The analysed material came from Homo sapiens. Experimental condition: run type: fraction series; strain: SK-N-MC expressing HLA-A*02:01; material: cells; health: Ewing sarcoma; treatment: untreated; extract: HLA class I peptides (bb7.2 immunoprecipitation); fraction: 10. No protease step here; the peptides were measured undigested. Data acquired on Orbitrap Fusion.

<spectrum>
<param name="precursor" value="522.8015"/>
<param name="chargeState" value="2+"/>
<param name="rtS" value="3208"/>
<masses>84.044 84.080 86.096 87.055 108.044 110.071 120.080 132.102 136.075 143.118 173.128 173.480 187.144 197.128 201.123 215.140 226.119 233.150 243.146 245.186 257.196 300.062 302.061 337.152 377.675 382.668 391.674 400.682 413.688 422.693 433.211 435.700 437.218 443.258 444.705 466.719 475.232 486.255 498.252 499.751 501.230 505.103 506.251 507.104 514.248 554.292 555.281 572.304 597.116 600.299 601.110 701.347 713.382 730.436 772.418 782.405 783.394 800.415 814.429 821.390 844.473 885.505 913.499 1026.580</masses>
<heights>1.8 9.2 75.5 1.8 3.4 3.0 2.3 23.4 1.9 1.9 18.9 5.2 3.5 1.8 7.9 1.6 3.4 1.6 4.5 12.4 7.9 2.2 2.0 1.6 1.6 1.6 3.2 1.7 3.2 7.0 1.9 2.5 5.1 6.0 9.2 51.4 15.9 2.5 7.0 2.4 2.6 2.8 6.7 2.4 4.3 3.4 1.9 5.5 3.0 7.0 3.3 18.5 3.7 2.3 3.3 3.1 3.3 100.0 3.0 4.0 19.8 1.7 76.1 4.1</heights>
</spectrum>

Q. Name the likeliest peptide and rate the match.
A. SINKEEVIL
Conf.: 99%

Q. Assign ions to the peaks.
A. 84.044 (immonium E-H2O), 84.080 (immonium K-NH3), 86.096 (immonium L/I), 87.055 (immonium N), 132.102 (y_1), 173.128 (a_2), 201.123 (b_2), 243.146 (int NK), 245.186 (y_2), 443.258 (b_4), 486.255 (int KEEV), 501.230 (int NKEE), 554.292 (b_5-H2O), 555.281 (b_5-NH3), 572.304 (b_5), 701.347 (b_6), 730.436 (y_6), 772.418 (a_7), 782.405 (b_7-H2O), 783.394 (b_7-NH3), 800.415 (b_7), 844.473 (y_7), 885.505 (a_8), 913.499 (b_8)